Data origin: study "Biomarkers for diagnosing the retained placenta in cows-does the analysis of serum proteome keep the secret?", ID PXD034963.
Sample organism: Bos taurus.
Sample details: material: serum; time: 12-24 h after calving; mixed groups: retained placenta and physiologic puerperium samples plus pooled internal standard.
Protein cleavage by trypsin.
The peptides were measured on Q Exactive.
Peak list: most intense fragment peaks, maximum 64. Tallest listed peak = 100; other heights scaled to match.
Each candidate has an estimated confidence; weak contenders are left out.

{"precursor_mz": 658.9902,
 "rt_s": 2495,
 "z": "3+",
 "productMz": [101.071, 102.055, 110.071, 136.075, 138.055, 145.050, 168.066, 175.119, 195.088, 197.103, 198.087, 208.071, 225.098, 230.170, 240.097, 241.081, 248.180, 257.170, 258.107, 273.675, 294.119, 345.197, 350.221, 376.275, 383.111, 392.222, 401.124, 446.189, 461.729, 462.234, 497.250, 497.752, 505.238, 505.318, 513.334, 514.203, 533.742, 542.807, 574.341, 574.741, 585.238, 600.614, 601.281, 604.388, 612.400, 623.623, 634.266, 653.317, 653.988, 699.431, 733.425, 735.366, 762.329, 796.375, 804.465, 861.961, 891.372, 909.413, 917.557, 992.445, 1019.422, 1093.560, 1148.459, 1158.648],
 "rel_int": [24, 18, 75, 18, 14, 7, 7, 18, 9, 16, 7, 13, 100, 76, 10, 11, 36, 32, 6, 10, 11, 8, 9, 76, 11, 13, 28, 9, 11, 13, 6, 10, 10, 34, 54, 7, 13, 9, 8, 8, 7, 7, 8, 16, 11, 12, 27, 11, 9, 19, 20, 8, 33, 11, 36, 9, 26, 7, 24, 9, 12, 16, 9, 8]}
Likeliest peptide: [+229.1629]-DC[+57.0215]EQEQEQSVHK[+229.1629] - very high, 99%
Precursor mass error: -1.6 ppm; Explained intensity: 44%; Cleavages seen: 10 of 11; Source protein: Apolipoprotein F (APOF, A0ABZ3NNH3); Precursor neutral mass: 1973.949 Da
Fragment annotation: imm Q at 101.071 | imm E at 102.055 | imm H at 110.071 | intact tag at 230.170 | y2²⁺ at 257.170 | b1 at 345.197 | y4²⁺ at 350.221 | y1 at 376.275 | y2 at 513.334 | y7²⁺ at 542.807 | y3 at 612.400 | b3 at 634.266 | precursor-NH3³⁺ at 653.317 | y4 at 699.431 | b4 at 762.329 | b5 at 891.372 | b6 at 1019.422 | b7 at 1148.459